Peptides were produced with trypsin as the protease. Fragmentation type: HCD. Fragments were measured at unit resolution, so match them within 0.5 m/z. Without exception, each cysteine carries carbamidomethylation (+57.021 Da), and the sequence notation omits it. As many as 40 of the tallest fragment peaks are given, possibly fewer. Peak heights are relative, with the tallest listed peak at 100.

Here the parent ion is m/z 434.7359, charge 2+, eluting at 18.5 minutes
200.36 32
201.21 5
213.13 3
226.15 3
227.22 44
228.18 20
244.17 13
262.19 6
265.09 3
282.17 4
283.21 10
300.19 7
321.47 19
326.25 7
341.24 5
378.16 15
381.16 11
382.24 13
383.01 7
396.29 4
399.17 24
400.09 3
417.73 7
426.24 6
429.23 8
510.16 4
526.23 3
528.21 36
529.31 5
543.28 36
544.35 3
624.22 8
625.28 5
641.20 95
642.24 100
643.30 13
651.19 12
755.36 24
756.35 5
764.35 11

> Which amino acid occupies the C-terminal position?
R = arginine.

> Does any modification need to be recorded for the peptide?
No.

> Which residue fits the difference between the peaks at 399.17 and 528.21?
The difference is 129.04, which corresponds to glutamate (E), residue mass 129.04.

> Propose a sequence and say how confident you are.
NILEHSR
Confidence: 95%
Alternative assignments: none

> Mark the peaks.
- y2-18, 244.17
- y2, 262.19
- y5^2, 321.47
- b3, 341.24
- y6^2, 378.16
- y3-18, 381.16
- y3-17, 382.24
- y3, 399.17
- y3 iso1, 400.09
- y4-18, 510.16
- y4, 528.21
- y4 iso1, 529.31
- y5-17, 624.22
- y5, 641.20

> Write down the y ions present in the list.
y2, y3, y4, y5 and y6.

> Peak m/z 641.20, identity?
m/z 641.20 represents y5, namely the last 5 residues (LEHSR), charge 1+.